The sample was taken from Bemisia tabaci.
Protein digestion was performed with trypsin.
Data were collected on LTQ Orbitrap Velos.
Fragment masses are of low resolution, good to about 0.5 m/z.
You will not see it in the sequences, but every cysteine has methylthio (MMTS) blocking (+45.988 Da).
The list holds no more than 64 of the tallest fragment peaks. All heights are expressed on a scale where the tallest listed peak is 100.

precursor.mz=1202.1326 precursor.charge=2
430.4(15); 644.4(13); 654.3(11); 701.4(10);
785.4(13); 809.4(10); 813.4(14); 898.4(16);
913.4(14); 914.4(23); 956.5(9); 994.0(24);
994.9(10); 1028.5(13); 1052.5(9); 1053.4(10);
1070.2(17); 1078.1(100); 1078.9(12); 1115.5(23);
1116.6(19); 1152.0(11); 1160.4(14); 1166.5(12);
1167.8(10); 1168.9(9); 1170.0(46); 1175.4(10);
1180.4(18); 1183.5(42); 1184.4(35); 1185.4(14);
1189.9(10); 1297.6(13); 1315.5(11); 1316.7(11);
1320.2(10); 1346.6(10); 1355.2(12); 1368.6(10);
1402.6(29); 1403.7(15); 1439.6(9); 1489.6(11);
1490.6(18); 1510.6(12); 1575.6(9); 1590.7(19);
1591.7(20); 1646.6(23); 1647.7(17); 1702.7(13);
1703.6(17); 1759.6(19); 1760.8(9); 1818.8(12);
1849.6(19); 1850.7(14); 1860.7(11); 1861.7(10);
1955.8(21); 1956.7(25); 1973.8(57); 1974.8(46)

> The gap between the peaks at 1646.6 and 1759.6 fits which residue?
That is a gap of 113.0, so it matches leucine or isoleucine (L/I) (residue mass 113.1).

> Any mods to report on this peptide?
Modifications to report: none.

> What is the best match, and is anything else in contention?
  DVEIENITSSLSSDGVLTISVPK (very strong, 99%)

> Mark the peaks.
644.4 y6, 913.4 y9, 1028.5 y10, 1115.5 y11, 1315.5 y13, 1402.6 y14, 1489.6 y15, 1590.7 y16, 1703.6 y17, 813.4 b7, 914.4 b8, 1490.6 b14, 1646.6 b16, 1759.6 b17, 1860.7 b18, 1973.8 b19, 1297.6 y13-H2O, 1070.2 b10-H2O, 1183.5 b11-H2O, 1955.8 b19-H2O, 785.4 a7, 1116.6 y11 13C, 1184.4 b11-H2O 13C, 1403.7 y14 13C, 1591.7 y16 13C, 1647.7 b16 13C, 1760.8 b17 13C, 1861.7 b18 13C, 1956.7 b19-H2O 13C, 1974.8 b19 13C

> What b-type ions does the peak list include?
b7, b8, b14, b16, b17, b18 and b19.

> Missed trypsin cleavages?
No, none.